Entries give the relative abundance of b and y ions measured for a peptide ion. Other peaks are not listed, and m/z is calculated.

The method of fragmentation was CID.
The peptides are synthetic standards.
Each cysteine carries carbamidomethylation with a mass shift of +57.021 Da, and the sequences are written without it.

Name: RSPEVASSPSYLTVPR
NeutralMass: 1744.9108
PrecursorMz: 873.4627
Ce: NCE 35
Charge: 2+
mz_array: [272.172,341.193,371.240,407.706,456.233,466.764,470.236,472.288,510.280,569.304,581.280,585.372,589.314,640.341,688.346,703.370,727.373,737.880,748.435,751.896,786.407,795.412,814.405,835.467,911.458,932.520,998.490,1019.552,1106.584,1161.553,1177.621,1274.638,1276.690,1375.685,1405.732,1474.754,1502.785,1571.806,1589.817]
intensity_array: [13,4,5,1,2,2,39,11,6,15,7,11,2,22,9,1,21,8,12,11,11,11,40,11,4,45,16,27,30,22,41,14,91,21,4,66,100,27,67]
annotation: ["y2+","b3+","y3+","b8++","b9++","y8++","b4+","y4+","y9++","b5+","b11++","y5+","y11++","b6+","b13++","y13++","b7+","b14++","y6+","y14++","b15++","y15++","b8+","y7+","b9+","y8+","b10+","y9+","y10+","b11+","y11+","b12+","y12+","b13+","y13+","b14+","y14+","b15+","y15+"]

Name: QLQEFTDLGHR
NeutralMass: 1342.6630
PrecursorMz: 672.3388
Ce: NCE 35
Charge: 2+
mz_array: [242.150,299.159,312.178,369.199,370.208,423.217,482.283,499.251,551.767,585.283,597.310,608.309,646.320,698.358,747.367,845.426,862.394,974.469,975.478,1032.500,1102.528,1169.559,1215.612]
intensity_array: [7,2,9,29,12,3,100,7,24,4,28,15,13,47,3,59,22,38,26,4,33,8,2]
annotation: ["b2+","y5++","y2+","y3+","b3+","y7++","y4+","b4+","y9++","b10++","y5+","y10++","b5+","y6+","b6+","y7+","b7+","y8+","b8+","b9+","y9+","b10+","y10+"]

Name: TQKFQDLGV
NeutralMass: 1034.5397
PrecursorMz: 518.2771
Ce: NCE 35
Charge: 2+
mz_array: [175.108,230.114,288.192,358.208,374.685,403.219,431.227,459.738,467.753,505.277,531.277,633.336,678.346,748.362,806.441,861.446,918.468,934.499]
intensity_array: [22,47,9,12,6,25,37,54,6,12,5,36,24,22,100,62,9,1]
annotation: ["y2+","b2+","y3+","b3+","b6++","y4+","b7++","b8++","y8++","b4+","y5+","b5+","y6+","b6+","y7+","b7+","b8+","y8+"]

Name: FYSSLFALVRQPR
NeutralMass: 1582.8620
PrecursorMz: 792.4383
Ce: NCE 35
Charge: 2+
mz_array: [272.172,311.139,398.171,400.230,420.264,485.203,493.798,550.340,556.331,593.856,598.287,637.372,655.400,656.856,705.382,745.356,768.484,816.393,839.521,929.477,986.589,1028.545,1099.673,1184.646,1186.705,1273.738,1312.705,1409.758,1436.801]
intensity_array: [63,38,39,90,16,18,41,60,54,55,41,100,79,58,33,71,61,22,51,22,62,25,18,88,29,17,77,35,4]
annotation: ["y2+","b2+","b3+","y3+","y7++","b4+","y8++","y9++","y4+","y10++","b5+","y11++","y5+","b11++","b12++","b6+","y6+","b7+","y7+","b8+","y8+","b9+","y9+","b10+","y10+","y11+","b11+","b12+","y12+"]

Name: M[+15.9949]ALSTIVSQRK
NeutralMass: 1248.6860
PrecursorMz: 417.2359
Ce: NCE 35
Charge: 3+
mz_array: [147.113,152.111,216.140,219.080,259.656,303.214,309.190,332.164,365.732,416.256,431.272,459.772,516.314,518.305,520.244,551.833,552.298,617.373,633.328,730.457,732.396]
intensity_array: [1,1,1,10,4,1,8,6,6,1,2,43,100,12,2,38,38,6,2,1,1]
annotation: ["y1+","y2++","y3++","b2+","y4++","y2+","y5++","b3+","y6++","y7++","y3+","y8++","y9++","y4+","b5+","y10++","b10++","y5+","b6+","y6+","b7+"]

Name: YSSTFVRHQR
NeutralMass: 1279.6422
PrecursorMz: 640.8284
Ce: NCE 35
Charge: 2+
mz_array: [251.103,303.178,338.135,348.207,421.214,439.182,440.236,472.265,515.781,553.773,559.297,586.251,596.338,685.319,695.406,841.420,842.474,943.522,978.479,1030.554,1106.538,1117.586]
intensity_array: [10,14,1,4,8,7,100,20,30,32,26,17,54,9,6,55,25,6,25,8,87,2]
annotation: ["b2+","y2+","b3+","y5++","b7++","b4+","y3+","y7++","y8++","b9++","y9++","b5+","y4+","b6+","y5+","b7+","y6+","y7+","b8+","y8+","b9+","y9+"]